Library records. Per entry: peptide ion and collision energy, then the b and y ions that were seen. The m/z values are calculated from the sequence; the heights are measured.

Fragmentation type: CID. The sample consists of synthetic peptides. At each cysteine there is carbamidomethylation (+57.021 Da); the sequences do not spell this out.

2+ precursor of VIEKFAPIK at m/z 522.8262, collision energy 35
1) 213.160;22 "b2"
2) 260.197;3 "y2"
3) 342.202;8 "b3"
4) 352.229;4 "y6^2"
5) 357.250;26 "y3"
6) 393.231;5 "b7^2"
7) 416.750;20 "y7^2"
8) 428.287;19 "y4"
9) 470.297;5 "b4"
10) 473.292;50 "y8^2"
11) 575.355;45 "y5"
12) 617.366;9 "b5"
13) 688.403;16 "b6"
14) 703.450;32 "y6"
15) 785.456;4 "b7"
16) 832.493;100 "y7"
17) 898.540;29 "b8"
18) 945.577;4 "y8"

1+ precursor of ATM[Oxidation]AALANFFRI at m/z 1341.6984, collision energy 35
1) 435.271;6 "y3"
2) 575.286;6 "b6"
3) 582.340;24 "y4"
4) 646.323;12 "b7"
5) 696.383;12 "y5"
6) 767.420;18 "y6"
7) 880.504;12 "y7"
8) 907.434;29 "b9"
9) 951.541;24 "y8"
10) 1022.578;76 "y9"
11) 1054.503;6 "b10"
12) 1169.614;12 "y10"
13) 1210.604;100 "b11"

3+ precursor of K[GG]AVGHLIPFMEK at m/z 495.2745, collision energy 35
1) 276.155;2 "y2"
2) 304.169;18 "b5^2"
3) 314.182;3 "b2"
4) 326.162;17 "y5^2"
5) 360.711;57 "b6^2"
6) 382.704;3 "y6^2"
7) 407.196;4 "y3"
8) 413.251;4 "b3"
9) 417.253;50 "b7^2"
10) 439.246;2 "y7^2"
11) 465.780;2 "b8^2"
12) 470.272;9 "b4"
13) 507.776;2 "y8^2"
14) 536.286;5 "y9^2"
15) 539.314;2 "b9^2"
16) 554.264;3 "y4"
17) 585.821;10 "y10^2"
18) 604.834;4 "b10^2"
19) 607.331;20 "b5"
20) 621.339;7 "y11^2"
21) 651.317;100 "y5"
22) 669.355;4 "b11^2"
23) 720.415;12 "b6"
24) 764.401;14 "y6"
25) 833.499;6 "b7"
26) 877.485;6 "y7"

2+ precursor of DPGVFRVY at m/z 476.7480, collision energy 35
1) 182.081;17 "y1"
2) 213.087;9 "b2"
3) 270.108;16 "b3"
4) 281.150;4 "y2"
5) 292.663;2 "y4^2"
6) 336.677;2 "b6^2"
7) 342.197;4 "y5^2"
8) 369.177;45 "b4"
9) 370.708;8 "y6^2"
10) 386.211;13 "b7^2"
11) 419.235;16 "y7^2"
12) 437.251;8 "y3"
13) 516.245;4 "b5"
14) 584.319;100 "y4"
15) 672.346;4 "b6"
16) 683.388;6 "y5"
17) 740.409;14 "y6"
18) 771.415;18 "b7"

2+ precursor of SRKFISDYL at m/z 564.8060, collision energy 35
1) 244.140;5 "b2"
2) 295.165;46 "y2"
3) 360.214;11 "b6^2"
4) 372.235;8 "b3"
5) 410.192;2 "y3"
6) 417.727;47 "b7^2"
7) 443.239;7 "y7^2"
8) 497.224;6 "y4"
9) 499.259;100 "b8^2"
10) 519.304;14 "b4"
11) 521.290;3 "y8^2"
12) 610.308;3 "y5"
13) 632.388;55 "b5"
14) 719.420;19 "b6"
15) 757.377;2 "y6"
16) 834.447;78 "b7"
17) 885.472;7 "y7"
18) 997.510;6 "b8"

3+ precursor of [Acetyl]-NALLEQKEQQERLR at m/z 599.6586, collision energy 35
1) 222.656;2 "y3^2"
2) 228.098;12 "b2"
3) 341.182;11 "b3"
4) 415.236;7 "y6^2"
5) 444.304;1 "y3"
6) 454.266;3 "b4"
7) 479.757;5 "y7^2"
8) 543.804;6 "y8^2"
9) 548.785;1 "b9^2"
10) 573.347;1 "y4"
11) 607.834;9 "y9^2"
12) 672.355;62 "y10^2"
13) 711.367;1 "b6"
14) 728.897;100 "y11^2"
15) 785.439;37 "y12^2"
16) 820.958;25 "y13^2"
17) 968.505;2 "b8"

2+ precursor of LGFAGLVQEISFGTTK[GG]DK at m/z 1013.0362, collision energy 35
1) 318.181;1 "b3"
2) 389.218;3 "b4"
3) 446.240;10 "b5"
4) 504.278;11 "y3"
5) 559.324;19 "b6"
6) 605.325;17 "y4"
7) 658.392;22 "b7"
8) 684.344;3 "y11^2"
9) 706.373;15 "y5"
10) 733.878;2 "y12^2"
11) 763.394;85 "y6"
12) 786.451;14 "b8"
13) 790.420;4 "y13^2"
14) 818.931;16 "y14^2"
15) 854.449;10 "y15^2"
16) 882.470;4 "b16^2"
17) 910.463;59 "y7"
18) 915.493;29 "b9"
19) 927.983;15 "y16^2"
20) 939.983;5 "b17^2"
21) 956.494;26 "y17^2"
22) 997.495;100 "y8"
23) 1028.578;17 "b10"
24) 1110.579;51 "y9"
25) 1115.609;12 "b11"
26) 1239.622;46 "y10"
27) 1262.678;7 "b12"
28) 1319.699;3 "b13"
29) 1367.680;69 "y11"
30) 1420.747;4 "b14"
31) 1466.749;47 "y12"
32) 1579.833;5 "y13"
33) 1636.854;11 "y14"
34) 1707.891;2 "y15"
35) 1763.933;3 "b16"
36) 1878.960;1 "b17"

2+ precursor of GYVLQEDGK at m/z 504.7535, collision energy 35
1) 204.134;5 "y2"
2) 221.092;34 "b2"
3) 319.161;7 "y3"
4) 320.160;51 "b3"
5) 394.711;25 "y7^2"
6) 433.245;23 "b4"
7) 448.204;23 "y4"
8) 476.243;2 "y8^2"
9) 561.303;11 "b5"
10) 576.262;51 "y5"
11) 689.346;100 "y6"
12) 690.346;34 "b6"
13) 788.415;62 "y7"
14) 805.373;7 "b7"
15) 862.394;3 "b8"

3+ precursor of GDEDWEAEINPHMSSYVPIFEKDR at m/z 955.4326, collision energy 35
1) 417.125;3 "b4"
2) 418.241;4 "y3"
3) 452.748;13 "y7^2"
4) 502.282;3 "y8^2"
5) 547.283;3 "y4"
6) 603.205;11 "b5"
7) 627.330;2 "y10^2"
8) 670.846;7 "y11^2"
9) 694.352;9 "y5"
10) 697.286;2 "b12^2"
11) 732.247;15 "b6"
12) 736.366;9 "y12^2"
13) 762.807;3 "b13^2"
14) 803.284;13 "b7"
15) 804.896;36 "y13^2"
16) 806.323;5 "b14^2"
17) 807.436;8 "y6"
18) 849.839;8 "b15^2"
19) 853.422;77 "y14^2"
20) 904.489;48 "y7"
21) 910.443;78 "y15^2"
22) 931.370;11 "b16^2"
23) 932.327;18 "b8"
24) 966.985;24 "y16^2"
25) 980.905;7 "b17^2"
26) 1003.557;6 "y8"
27) 1029.431;5 "b18^2"
28) 1031.507;46 "y17^2"
29) 1045.411;18 "b9"
30) 1067.025;100 "y18^2"
31) 1085.973;1 "b19^2"
32) 1131.547;81 "y19^2"
33) 1159.454;10 "b10"
34) 1166.620;6 "y9"
35) 1224.028;1 "b21^2"
36) 1224.586;37 "y20^2"
37) 1253.652;4 "y10"
38) 1256.507;2 "b11"
39) 1282.100;7 "y21^2"
40) 1340.684;6 "y11"
41) 1345.589;14 "b23^2"
42) 1346.621;10 "y22^2"
43) 1393.566;3 "b12"
44) 1471.725;3 "y12"
45) 1524.606;3 "b13"
46) 1960.802;4 "b17"

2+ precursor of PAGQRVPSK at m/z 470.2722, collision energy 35
1) 147.113;9 "y1"
2) 169.097;20 "b2"
3) 215.637;2 "y4^2"
4) 226.119;9 "b3"
5) 234.145;9 "y2"
6) 255.643;3 "b5^2"
7) 305.177;9 "b6^2"
8) 331.198;72 "y3"
9) 354.177;22 "b4"
10) 357.716;6 "y6^2"
11) 386.227;37 "y7^2"
12) 397.219;23 "b8^2"
13) 421.746;38 "y8^2"
14) 430.266;17 "y4"
15) 510.278;35 "b5"
16) 586.367;18 "y5"
17) 609.347;100 "b6"
18) 706.399;5 "b7"
19) 714.426;14 "y6"
20) 771.447;94 "y7"
21) 793.432;31 "b8"
22) 842.484;43 "y8"

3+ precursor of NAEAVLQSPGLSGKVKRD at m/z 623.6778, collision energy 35
1) 186.087;3 "b2"
2) 315.130;10 "b3"
3) 351.716;1 "y6^2"
4) 386.167;12 "b4"
5) 395.233;3 "y7^2"
6) 485.235;13 "b5"
7) 517.309;4 "y4"
8) 528.812;19 "y10^2"
9) 572.328;51 "y11^2"
10) 598.320;17 "b6"
11) 636.357;13 "y12^2"
12) 645.404;1 "y5"
13) 676.862;2 "b14^2"
14) 692.899;67 "y13^2"
15) 702.426;4 "y6"
16) 726.378;6 "b7"
17) 742.433;90 "y14^2"
18) 777.952;100 "y15^2"
19) 789.458;2 "y7"
20) 790.444;2 "b16^2"
21) 813.410;7 "b8"
22) 842.473;87 "y16^2"
23) 868.494;9 "b17^2"
24) 877.992;3 "y17^2"

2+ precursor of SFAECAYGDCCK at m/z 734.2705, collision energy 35
1) 235.108;7 "b2"
2) 306.145;8 "b3"
3) 307.143;5 "y2"
4) 435.187;9 "b4"
5) 467.174;18 "y3"
6) 517.180;10 "y8^2"
7) 582.201;27 "y4"
8) 595.218;11 "b5"
9) 617.220;44 "y10^2"
10) 639.223;100 "y5"
11) 666.255;16 "b6"
12) 690.755;4 "y11^2"
13) 802.286;69 "y6"
14) 829.319;24 "b7"
15) 873.323;41 "y7"
16) 886.340;7 "b8"
17) 1001.367;11 "b9"
18) 1033.354;54 "y8"
19) 1161.398;4 "b10"
20) 1162.396;26 "y9"
21) 1233.433;22 "y10"
22) 1321.428;5 "b11"